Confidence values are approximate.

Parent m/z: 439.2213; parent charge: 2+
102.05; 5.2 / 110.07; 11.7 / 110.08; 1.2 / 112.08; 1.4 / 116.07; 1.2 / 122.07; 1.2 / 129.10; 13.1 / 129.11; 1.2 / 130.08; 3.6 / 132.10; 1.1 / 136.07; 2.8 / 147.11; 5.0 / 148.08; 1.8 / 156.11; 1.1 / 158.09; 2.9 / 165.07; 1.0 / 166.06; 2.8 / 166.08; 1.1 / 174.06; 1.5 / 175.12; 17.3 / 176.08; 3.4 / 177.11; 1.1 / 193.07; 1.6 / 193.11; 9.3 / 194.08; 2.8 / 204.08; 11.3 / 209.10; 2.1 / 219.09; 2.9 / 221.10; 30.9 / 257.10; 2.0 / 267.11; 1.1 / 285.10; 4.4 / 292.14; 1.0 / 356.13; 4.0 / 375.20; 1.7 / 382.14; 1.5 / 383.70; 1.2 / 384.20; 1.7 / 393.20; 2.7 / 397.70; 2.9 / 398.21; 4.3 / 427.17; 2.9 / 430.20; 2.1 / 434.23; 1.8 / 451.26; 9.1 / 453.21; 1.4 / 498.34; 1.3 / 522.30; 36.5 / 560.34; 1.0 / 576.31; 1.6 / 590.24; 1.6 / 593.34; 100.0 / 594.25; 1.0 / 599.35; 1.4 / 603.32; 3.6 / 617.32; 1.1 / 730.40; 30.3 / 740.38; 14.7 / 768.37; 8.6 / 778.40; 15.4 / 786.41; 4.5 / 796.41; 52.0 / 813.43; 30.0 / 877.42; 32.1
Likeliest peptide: M[+15.9949]HAAYIR - 0.99
Modified residues: oxidation on M1 | Formula: C38H60N12O10S | Calculated monoisotopic mass: 876.4276 Da | Error: +0.5 ppm | Share of listed intensity explained: 50% | Bond coverage: 5 of 6 | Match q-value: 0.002 | From protein: NADH dehydrogenase [ubiquinone] iron-sulfur protein 2, mitochondrial (NDUFS2, O75306) | Protein positions: 222-228 | Organism: Homo sapiens | Measured neutral mass: 876.428 Da
Ion assignments: y1 (175.12), y3 (451.26), y4 (522.30), y5 (593.34), y6 (730.40), b2 (285.10), b3 (356.13), b4 (427.17), y1-NH3 (158.09), y3-NH3 (434.23), y5-NH3 (576.31), b2-CH4SO (221.10), b3-CH4SO (292.14), a2 (257.10), int HA (209.10), imm H (110.07), imm R-NH3 (112.08), imm Y (136.07)

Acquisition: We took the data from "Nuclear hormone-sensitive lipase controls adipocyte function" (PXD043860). Organism: Homo sapiens. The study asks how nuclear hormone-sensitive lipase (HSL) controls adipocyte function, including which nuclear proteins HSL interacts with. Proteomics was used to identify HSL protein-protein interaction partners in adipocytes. The peptides result from digestion with trypsin. Instrument: Q Exactive. The software merged each recognised isotope cluster into one peak at charge 1.